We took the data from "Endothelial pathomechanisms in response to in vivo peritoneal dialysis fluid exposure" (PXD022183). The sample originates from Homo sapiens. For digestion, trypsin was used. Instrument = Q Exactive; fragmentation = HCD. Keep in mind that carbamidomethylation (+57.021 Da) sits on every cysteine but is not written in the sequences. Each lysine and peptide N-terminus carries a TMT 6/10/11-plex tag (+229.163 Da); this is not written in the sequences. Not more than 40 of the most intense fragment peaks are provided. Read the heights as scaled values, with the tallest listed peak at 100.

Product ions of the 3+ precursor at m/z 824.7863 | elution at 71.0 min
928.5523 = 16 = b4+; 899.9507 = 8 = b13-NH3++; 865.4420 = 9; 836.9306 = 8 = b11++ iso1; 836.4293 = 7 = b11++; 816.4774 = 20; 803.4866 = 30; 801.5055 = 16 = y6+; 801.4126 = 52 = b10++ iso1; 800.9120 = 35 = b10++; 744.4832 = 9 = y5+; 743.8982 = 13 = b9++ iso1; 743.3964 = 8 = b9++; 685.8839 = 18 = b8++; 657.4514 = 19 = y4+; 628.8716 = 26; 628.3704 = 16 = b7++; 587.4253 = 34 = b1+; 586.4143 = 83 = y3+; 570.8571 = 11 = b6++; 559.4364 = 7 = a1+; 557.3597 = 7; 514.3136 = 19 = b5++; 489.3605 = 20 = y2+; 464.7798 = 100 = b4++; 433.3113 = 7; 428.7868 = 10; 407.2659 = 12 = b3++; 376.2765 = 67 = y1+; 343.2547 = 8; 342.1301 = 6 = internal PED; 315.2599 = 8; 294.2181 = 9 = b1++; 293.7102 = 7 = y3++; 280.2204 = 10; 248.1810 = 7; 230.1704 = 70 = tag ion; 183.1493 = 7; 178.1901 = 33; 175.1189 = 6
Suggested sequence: KPEDVLDDDDAGSAPLK - high, 99%
PTMs: only the fixed ones
Calculated monoisotopic mass: 2471.3364 Da
Precursor error: +0.3 ppm
Explained intensity: 78%
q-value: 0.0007
Source protein: Basigin (BSG, P35613)
Location: 350-366
Stretches of unproven order: P2-E3